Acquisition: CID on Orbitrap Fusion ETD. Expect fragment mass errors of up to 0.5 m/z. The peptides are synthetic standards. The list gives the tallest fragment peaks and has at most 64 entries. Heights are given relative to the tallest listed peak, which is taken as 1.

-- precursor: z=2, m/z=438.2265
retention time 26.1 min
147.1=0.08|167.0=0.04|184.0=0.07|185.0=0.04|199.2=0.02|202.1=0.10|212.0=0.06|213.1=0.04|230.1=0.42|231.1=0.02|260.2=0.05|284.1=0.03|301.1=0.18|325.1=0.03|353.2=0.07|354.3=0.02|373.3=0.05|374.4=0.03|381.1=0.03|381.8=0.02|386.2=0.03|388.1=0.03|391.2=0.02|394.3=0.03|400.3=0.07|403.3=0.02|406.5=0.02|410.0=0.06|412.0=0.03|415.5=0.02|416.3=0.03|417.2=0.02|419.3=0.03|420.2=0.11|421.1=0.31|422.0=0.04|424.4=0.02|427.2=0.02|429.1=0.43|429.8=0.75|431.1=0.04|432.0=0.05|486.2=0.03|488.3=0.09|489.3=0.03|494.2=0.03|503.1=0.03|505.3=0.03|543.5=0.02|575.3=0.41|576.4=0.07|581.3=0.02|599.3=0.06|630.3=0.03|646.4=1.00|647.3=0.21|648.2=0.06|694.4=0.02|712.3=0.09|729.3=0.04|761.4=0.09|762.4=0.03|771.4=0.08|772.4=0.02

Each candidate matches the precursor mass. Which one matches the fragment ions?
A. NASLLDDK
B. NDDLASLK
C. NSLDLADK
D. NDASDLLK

Pick D, NDASDLLK.

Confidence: very strong
Marked peaks: 147.1 -> y1 +K, 260.2 -> y2 +L, 373.3 -> y3 +L, 488.3 -> y4 +D, 575.3 -> y5 +S, 646.4 -> y6 +A, 761.4 -> y7 +D, 230.1 -> b2 +ND, 301.1 -> b3 +A, 388.1 -> b4 +S, 503.1 -> b5 +D, 729.3 -> b7 +LL, 212.0 -> b2-H2O, 284.1 -> b3-NH3, 486.2 -> b5-NH3, 712.3 -> b7-NH3, 202.1 -> a2, 429.1 -> p-H2O²⁺, 489.3 -> y4+i, 576.4 -> y5+i, 647.3 -> y6+i, 762.4 -> y7+i